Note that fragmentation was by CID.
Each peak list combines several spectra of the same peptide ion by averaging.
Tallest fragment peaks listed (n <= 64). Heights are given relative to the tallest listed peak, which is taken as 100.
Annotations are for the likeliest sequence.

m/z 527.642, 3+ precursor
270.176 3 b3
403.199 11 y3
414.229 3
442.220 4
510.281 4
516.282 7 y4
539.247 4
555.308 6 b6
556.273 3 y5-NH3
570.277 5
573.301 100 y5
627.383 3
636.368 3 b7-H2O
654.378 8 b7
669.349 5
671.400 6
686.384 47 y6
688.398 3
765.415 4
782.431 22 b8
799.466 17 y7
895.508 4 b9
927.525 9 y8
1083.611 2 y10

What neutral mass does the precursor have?
1579.904 Da. Working: subtract the proton mass 1.00728 from the m/z, then multiply by 3.

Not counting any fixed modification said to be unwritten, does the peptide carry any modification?
No, there is none to report.

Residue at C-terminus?
R = arginine.

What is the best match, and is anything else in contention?
VLGIDGVQLIGINNR
Chance of being right: 0.99